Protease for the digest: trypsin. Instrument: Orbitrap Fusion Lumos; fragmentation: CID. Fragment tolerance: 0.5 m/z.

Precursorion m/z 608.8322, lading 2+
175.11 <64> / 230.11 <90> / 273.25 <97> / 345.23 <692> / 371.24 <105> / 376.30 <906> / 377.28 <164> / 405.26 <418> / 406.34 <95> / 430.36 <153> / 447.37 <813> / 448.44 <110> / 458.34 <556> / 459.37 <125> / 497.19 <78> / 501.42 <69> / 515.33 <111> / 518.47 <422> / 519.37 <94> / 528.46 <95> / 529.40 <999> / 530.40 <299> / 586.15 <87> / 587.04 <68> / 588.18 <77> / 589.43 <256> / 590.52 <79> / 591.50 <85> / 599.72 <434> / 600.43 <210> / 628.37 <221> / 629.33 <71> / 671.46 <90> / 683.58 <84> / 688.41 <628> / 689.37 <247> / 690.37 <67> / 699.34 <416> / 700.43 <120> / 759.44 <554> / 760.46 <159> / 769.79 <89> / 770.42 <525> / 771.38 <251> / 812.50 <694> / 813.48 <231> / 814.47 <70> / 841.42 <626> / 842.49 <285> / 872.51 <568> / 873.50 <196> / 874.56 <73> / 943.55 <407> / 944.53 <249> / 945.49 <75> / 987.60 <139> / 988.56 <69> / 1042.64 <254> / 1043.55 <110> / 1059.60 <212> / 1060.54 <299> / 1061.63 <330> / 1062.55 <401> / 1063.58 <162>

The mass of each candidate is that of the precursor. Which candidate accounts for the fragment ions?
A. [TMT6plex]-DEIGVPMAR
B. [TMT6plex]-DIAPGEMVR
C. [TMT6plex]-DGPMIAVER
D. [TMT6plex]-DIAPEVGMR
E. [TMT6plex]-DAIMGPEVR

B.

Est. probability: 0.99
Explained peaks: [(175.11, "y1"), (405.26, "y3"), (688.41, "y6"), (759.44, "y7"), (872.51, "y8"), (345.23, "b1"), (458.34, "b2"), (529.40, "b3"), (683.58, "b5"), (812.50, "b6"), (943.55, "b7"), (1042.64, "b8"), (430.36, "a2"), (501.42, "a3"), (599.72, "p-H2O 2+"), (406.34, "y3 iso1"), (459.37, "b2 iso1"), (530.40, "b3 iso1"), (689.37, "y6 iso1"), (760.46, "y7 iso1"), (813.48, "b6 iso1"), (873.50, "y8 iso1"), (944.53, "b7 iso1"), (1043.55, "b8 iso1")]